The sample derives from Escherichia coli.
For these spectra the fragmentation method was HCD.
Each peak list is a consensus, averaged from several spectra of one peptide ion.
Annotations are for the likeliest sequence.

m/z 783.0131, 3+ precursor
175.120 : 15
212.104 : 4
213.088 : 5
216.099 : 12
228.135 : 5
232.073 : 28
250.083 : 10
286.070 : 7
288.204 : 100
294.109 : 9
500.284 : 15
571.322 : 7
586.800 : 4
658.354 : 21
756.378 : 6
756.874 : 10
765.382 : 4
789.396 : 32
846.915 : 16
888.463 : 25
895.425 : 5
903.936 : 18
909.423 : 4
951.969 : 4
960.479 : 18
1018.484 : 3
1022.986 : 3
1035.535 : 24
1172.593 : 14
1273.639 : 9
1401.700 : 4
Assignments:
175.120 → y1 +R
288.204 → y2 +I
500.284 → y4 +PD
571.322 → y5 +A
658.354 → y6 +S
789.396 → y7 +M
888.463 → y8 +V
1035.535 → y9 +F
1172.593 → y10 +H
586.800 → y10 2+
1273.639 → y11 +T
1401.700 → y12 +Q
765.382 → y13 2+ +Q
846.915 → y14 2+ +Y
903.936 → y15 2+ +N
960.479 → y16 2+ +L
756.378 → y13-H2O 2+
756.874 → y13-NH3 2+
895.425 → y15-NH3 2+
951.969 → y16-NH3 2+
213.088 → int. PD
228.135 → int. LN
Interpretation: MT[+79.9663]N[+0.9840]LNYQQTHFVMSAPDIR
Est. probability: 95%
Theoretical neutral mass: 2346.0174 Da
Bond coverage: 15 of 18
Protein: Probable GTP-binding protein EngB (engB, P0A6P7)
Protein positions: 1-19
Species: Escherichia coli